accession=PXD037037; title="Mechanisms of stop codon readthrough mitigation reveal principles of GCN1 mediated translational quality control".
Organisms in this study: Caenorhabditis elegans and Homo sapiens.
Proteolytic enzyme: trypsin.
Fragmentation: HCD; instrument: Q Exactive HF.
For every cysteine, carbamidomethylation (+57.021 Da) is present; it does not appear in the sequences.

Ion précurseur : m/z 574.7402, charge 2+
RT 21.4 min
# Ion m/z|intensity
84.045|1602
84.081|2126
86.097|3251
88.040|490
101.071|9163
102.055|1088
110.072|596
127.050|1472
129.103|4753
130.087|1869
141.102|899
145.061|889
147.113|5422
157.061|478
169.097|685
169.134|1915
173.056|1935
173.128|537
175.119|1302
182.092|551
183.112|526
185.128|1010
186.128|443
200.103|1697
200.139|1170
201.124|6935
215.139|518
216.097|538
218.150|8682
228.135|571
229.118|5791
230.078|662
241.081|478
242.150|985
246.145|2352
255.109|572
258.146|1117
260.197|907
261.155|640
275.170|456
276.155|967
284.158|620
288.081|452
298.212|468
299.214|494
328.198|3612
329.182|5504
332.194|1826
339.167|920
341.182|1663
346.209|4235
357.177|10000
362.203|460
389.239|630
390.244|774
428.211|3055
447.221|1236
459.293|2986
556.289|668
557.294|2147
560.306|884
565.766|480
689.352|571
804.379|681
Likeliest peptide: GDGDDEIDGGAK
Match confidence: high, 99%
Lower-ranked matches: none close
Chemical formula: C44H69N13O23
Calculated mass: 1147.4629 Da
Protein: Phospholipase (pld-1, G5EDU3)
Organism: Caenorhabditis elegans
Observed mass: 1147.466 Da
Residues the ladder does not order: G1-D2
Assignments:
- 84.045: Imm-E-H2O
- 84.081: Imm-K-NH3
- 86.097: Imm-L/I
- 88.040: Imm-D
- 102.055: Imm-E
- 129.103: y1-H2O+
- 130.087: y1-NH3+
- 145.061: a2+
- 147.113: y1+
- 173.056: b2+
- 200.139: y2-H2O+
- 201.124: y2-NH3+
- 218.150: y2+
- 230.078: b3+
- 258.146: y3-NH3+
- 275.170: y3+
- 288.081: internal DGD
- 332.194: y4+
- 447.221: y5+
- 560.306: y6+
- 689.352: y7+
- 804.379: y8+